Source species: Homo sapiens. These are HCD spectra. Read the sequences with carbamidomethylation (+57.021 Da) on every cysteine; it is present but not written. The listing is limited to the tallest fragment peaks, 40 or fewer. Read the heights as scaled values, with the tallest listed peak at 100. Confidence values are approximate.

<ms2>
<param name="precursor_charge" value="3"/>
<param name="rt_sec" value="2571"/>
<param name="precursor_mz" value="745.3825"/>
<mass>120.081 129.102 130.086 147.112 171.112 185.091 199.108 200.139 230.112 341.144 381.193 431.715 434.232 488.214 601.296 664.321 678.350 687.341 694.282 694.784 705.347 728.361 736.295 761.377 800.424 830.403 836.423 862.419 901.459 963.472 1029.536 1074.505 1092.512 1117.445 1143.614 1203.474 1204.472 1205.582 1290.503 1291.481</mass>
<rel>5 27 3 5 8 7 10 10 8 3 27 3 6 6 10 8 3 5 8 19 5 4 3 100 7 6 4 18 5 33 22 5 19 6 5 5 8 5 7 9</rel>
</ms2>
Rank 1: AKPENFITQIETTPTETASR
Confidence in the match: 99%
Could also be: none found
Modified residues: none; Elemental formula: C96H156N26O35; Precursor error: +1.4 ppm; Backbone bonds with an ion: 12 of 19; Protein match: Kinetochore-associated protein NSL1 homolog (NSL1, Q96IY1); Species: Homo sapiens; Measured neutral mass: 2233.126 Da
Peak identities: 120.081 imm(F), 171.112 TP-CO internal, 199.108 TP internal, 200.139 b2, 230.112 TQ internal, 341.144 PEN internal, 381.193 y7 2+, 431.715 y8 2+, 434.232 y4, 488.214 PENF internal, 601.296 PENFI internal, 664.321 y6, 678.350 b12-NH3 2+, 687.341 b6, 728.361 b13-H2O 2+, 761.377 y7, 800.424 b7, 836.423 b15 2+, 862.419 y8, 901.459 b8, 963.472 y9, 1029.536 b9, 1074.505 y10-H2O, 1092.512 y10, 1205.582 y11